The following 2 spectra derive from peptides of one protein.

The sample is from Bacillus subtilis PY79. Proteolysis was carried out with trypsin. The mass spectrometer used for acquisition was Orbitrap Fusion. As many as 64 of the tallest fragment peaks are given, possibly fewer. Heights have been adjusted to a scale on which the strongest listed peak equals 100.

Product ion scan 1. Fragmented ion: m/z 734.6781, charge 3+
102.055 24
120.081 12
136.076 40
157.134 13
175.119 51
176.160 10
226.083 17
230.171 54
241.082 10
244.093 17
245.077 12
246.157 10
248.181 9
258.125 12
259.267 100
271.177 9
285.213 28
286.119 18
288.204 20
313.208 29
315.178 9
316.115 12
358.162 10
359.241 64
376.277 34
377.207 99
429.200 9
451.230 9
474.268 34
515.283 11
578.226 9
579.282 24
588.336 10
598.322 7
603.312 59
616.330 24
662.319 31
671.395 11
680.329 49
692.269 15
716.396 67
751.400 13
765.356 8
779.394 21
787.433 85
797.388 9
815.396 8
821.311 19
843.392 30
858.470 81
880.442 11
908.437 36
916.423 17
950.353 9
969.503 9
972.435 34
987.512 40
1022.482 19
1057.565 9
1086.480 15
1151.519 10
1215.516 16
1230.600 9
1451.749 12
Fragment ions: 102.055 = imm(E) | 136.076 = imm(Y) | 175.119 = y1 | 226.083 = int(EN-H2O) | 230.171 = cleaved tag | 244.093 = int(EN) | 245.077 = int(ED) | 271.177 = y2-NH3 | 288.204 = y2 | 316.115 = int(EDA) | 358.162 = int(IED) | 359.241 = y3 | 377.207 = b1 | 429.200 = int(AIED) | 474.268 = y4 | 515.283 = b2-CH4SO | 579.282 = b2 | 603.312 = y5 | 616.330 = b3-CH4SO | 662.319 = b3-H2O | 680.329 = b3 | 716.396 = y6 | 779.394 = b4-CH4SO | 787.433 = y7 | 815.396 = a4 | 843.392 = b4 | 858.470 = y8 | 908.437 = b5-CH4SO | 969.503 = y9-H2O | 972.435 = b5 | 987.512 = y9 | 1022.482 = b6-CH4SO | 1086.480 = b6 | 1151.519 = b7-CH4SO | 1215.516 = b7 | 1230.600 = y11
Matches:
1. [+229.1629]-M[+15.9949]W[+15.9949]TYENEEAAIEDALR (0.90)

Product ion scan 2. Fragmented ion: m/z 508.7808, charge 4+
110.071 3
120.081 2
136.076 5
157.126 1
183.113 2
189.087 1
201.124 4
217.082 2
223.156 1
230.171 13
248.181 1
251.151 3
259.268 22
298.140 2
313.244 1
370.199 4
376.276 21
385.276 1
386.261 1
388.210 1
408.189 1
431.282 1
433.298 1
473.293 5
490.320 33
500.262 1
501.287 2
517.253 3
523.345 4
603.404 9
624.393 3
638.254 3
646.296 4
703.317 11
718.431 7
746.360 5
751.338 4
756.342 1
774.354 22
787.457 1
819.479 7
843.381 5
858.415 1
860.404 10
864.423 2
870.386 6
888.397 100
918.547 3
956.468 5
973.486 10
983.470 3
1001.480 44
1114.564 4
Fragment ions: 110.071 = imm(H) | 183.113 = int(VT-H2O) | 189.087 = int(TD-CO) | 201.124 = int(VT) | 217.082 = int(TD) | 223.156 = a2 | 230.171 = cleaved tag | 251.151 = b2 | 370.199 = b3-H2O | 376.276 = y1 | 388.210 = b3 | 473.293 = y2-NH3 | 490.320 = y2 | 517.253 = b4 | 603.404 = y3 | 646.296 = b5 | 703.317 = b6 | 718.431 = y4 | 746.360 = a7 | 756.342 = b7-H2O | 774.354 = b7 | 819.479 = y5 | 860.404 = a8 | 870.386 = b8-H2O | 888.397 = b8 | 918.547 = y6 | 973.486 = a9 | 983.470 = b9-H2O | 1001.480 = b9 | 1114.564 = b10
Matches:
1. HLHEEGANLIVTDINK[+229.1629] (0.99)

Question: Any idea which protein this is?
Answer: Leucine dehydrogenase (yqiT, P54531).

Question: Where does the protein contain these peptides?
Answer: MWTYENEEAAIEDALR (45-60), HLHEEGANLIVTDINK (191-206).

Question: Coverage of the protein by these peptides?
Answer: A total of 32 of 364 residues (9%).